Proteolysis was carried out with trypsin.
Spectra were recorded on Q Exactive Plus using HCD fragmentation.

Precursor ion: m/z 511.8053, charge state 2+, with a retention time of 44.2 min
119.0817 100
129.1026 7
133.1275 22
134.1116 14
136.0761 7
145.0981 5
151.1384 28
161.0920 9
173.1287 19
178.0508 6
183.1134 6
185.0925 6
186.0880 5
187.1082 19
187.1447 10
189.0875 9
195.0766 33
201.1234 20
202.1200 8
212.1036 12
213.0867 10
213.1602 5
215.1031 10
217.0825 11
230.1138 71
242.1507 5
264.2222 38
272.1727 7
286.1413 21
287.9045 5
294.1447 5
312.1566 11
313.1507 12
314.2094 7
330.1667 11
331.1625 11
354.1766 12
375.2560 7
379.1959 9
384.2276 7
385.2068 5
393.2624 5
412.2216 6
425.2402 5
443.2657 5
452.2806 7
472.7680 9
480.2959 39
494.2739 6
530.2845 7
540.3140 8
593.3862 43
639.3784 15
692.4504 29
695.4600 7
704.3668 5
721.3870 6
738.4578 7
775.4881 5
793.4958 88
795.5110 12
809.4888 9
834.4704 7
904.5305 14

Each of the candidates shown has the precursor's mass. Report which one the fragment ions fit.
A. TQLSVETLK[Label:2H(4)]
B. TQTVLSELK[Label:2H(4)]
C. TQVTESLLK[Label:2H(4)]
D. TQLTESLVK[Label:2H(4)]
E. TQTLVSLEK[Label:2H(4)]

The answer is B. Count of matched b and y ions: 5 for A, 9 for B, 5 for C, 3 for D and 7 for E.

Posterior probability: 0.99
Explained peaks: 133.1275 (y1-H2O), 134.1116 (y1-NH3), 151.1384 (y1), 173.1287 (int. TV-CO), 183.1134 (int. TV-H2O), 189.0875 (int. SE-CO), 201.1234 (int. TV), 202.1200 (a2), 212.1036 (b2-H2O), 213.0867 (b2-NH3), 213.1602 (int. VL), 217.0825 (int. SE), 230.1138 (b2), 264.2222 (y2), 312.1566 (int. LSE-H2O), 313.1507 (b3-H2O), 314.2094 (int. TVL), 330.1667 (int. LSE), 331.1625 (b3), 375.2560 (y3-H2O), 393.2624 (y3), 412.2216 (b4-H2O), 452.2806 (y8-H2O^2+), 480.2959 (y4), 593.3862 (y5), 692.4504 (y6), 775.4881 (y7-H2O), 793.4958 (y7), 904.5305 (y8-NH3)